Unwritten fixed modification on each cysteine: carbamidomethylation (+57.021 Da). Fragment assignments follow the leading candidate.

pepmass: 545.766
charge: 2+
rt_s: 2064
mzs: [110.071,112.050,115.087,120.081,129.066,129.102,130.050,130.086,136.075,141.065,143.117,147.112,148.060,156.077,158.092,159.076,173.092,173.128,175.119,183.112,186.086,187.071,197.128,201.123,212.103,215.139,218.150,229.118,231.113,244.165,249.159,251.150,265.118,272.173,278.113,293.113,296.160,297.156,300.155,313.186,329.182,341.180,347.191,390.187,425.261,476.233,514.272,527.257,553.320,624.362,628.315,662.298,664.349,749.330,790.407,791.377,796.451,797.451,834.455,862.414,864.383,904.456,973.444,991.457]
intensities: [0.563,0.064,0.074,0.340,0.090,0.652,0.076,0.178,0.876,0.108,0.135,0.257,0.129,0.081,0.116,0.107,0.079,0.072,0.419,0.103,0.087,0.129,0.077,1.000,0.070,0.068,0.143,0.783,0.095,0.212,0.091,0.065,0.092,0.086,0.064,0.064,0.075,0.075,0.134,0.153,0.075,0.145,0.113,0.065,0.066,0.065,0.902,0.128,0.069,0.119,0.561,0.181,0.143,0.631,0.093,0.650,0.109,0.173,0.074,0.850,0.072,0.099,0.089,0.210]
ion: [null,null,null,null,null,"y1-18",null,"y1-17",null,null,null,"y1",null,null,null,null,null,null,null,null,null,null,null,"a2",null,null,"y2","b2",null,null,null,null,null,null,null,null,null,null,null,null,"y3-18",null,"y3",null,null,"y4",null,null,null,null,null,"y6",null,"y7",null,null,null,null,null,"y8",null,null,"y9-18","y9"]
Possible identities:
1. VELSDAEEAK: 99%
Mods: none | Formula: C45H75N11O20 | Theoretical neutral mass: 1089.5190 Da | Cleavages seen: 8 of 9 | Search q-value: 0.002

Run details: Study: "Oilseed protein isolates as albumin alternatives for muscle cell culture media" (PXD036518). Sample details: organism: Brassica napus; material: rapeseed protein isolate; extract: alkaline extraction, acid precipitation, soluble at pH 7.2, ultrafiltration 3 kDa. Protein cleavage by trypsin. The instrument was Orbitrap Exploris 480, and the fragmentation method was HCD.